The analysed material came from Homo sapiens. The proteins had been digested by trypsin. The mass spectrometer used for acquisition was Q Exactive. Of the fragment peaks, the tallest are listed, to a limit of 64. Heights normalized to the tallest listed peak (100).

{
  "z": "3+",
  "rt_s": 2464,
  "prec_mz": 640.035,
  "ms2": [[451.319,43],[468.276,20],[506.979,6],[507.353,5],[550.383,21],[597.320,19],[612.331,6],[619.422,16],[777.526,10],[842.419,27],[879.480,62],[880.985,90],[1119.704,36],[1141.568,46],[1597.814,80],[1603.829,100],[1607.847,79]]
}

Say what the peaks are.
451.32 (y1); 550.38 (y2); 777.53 (y4); 468.28 (b1); 597.32 (b2); 842.42 (b5); 1141.57 (b8)

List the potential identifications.
[+304.2071]-YETSGIGEARVK[+304.2071]
P(correct): 0.99
Other possibilities: none found

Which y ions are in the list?
y1, y2 and y4.

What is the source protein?
Syntaxin-binding protein 1 (STXBP1, P61764), residues 266 to 277.

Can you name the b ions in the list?
b1, b2, b5 and b8.

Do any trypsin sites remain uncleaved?
Missed after R10; count 1.